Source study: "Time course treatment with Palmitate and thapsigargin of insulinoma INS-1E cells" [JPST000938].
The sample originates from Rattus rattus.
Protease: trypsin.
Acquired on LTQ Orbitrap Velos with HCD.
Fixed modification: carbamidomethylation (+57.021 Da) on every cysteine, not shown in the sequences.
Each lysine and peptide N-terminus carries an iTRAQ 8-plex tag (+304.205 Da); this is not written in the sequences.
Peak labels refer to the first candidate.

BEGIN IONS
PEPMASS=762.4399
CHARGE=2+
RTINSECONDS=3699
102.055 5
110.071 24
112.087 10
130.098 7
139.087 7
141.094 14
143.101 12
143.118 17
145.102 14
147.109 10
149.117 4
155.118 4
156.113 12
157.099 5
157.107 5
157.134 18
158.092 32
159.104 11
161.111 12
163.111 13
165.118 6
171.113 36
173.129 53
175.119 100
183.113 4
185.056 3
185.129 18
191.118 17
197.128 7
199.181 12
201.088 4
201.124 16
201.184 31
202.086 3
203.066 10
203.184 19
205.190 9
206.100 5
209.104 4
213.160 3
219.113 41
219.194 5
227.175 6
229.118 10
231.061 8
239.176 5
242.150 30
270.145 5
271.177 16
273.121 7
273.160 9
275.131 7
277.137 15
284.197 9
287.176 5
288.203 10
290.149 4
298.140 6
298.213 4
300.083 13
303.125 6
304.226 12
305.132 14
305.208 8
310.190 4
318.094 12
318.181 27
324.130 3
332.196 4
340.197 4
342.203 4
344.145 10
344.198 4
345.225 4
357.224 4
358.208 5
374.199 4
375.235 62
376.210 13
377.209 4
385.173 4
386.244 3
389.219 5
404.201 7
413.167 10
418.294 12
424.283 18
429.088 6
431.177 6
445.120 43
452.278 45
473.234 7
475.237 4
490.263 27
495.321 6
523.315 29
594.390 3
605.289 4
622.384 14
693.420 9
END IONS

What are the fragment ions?
y1 +R = 175.119, y2 +I = 288.203, y3 +S = 375.235, y4 +D = 490.263, y5 +D = 605.289, b1 +F = 452.278, b2 +A = 523.315, b3 +V = 622.384, b4 +A = 693.420, y1-H2O = 157.107, y1-NH3 = 158.092, y2-NH3 = 271.177, y3-H2O = 357.224, y3-NH3 = 358.208, y4-NH3 = 473.234, a1 = 424.283, a2 = 495.321, a3 = 594.390, AVA internal = 242.150, VAL internal = 284.197, ALL internal = 298.213, DDS-H2O internal = 300.083, DDS internal = 318.094, LLD internal = 342.203, LDD internal = 344.145, LDDS internal = 431.177, imm R-NH3 = 112.087, tag ion = 305.208

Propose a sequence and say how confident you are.
FAVALLDDSIR
Match probability: 99%

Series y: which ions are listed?
y1, y2, y3, y4 and y5.